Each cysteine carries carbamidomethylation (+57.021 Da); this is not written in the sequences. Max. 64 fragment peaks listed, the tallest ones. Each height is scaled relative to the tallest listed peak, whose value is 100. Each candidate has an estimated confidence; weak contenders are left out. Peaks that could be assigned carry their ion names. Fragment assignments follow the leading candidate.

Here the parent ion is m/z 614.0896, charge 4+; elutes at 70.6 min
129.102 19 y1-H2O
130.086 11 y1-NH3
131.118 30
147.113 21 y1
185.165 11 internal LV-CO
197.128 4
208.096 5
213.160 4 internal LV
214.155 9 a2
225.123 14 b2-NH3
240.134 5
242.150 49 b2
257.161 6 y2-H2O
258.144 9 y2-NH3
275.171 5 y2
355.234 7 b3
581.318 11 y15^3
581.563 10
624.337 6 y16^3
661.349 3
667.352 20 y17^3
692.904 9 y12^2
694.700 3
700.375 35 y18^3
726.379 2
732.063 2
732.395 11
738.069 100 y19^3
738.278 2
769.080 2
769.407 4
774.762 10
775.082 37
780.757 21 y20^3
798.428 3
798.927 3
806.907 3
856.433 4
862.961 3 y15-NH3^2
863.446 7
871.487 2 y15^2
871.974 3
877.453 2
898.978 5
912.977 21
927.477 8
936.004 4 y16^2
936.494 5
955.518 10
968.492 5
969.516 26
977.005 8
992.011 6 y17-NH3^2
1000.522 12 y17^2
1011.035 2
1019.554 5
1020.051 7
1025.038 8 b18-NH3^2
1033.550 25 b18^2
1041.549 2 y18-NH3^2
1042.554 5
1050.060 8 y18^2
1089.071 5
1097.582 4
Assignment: IQLVEEELDRAQERLATALQK - 99%
Precursor error: +0.3 ppm; Intensity explained: 61%; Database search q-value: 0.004; Measured neutral mass: 2452.329 Da; Stretches of unproven order: E7-D9, R10-A18

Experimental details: The study covers Homo sapiens and Mus musculus. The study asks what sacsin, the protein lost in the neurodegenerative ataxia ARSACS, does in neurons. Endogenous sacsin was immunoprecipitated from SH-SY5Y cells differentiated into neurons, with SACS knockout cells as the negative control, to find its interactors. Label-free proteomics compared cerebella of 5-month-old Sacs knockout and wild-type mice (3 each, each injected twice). Conditions of this sample: strain: C57BL/6; material: cerebellum; genotype: wild type; extract: whole tissue lysate (8 M urea); method: Orbitrap Exploris 480. The digesting enzyme was trypsin. Frag. method: HCD.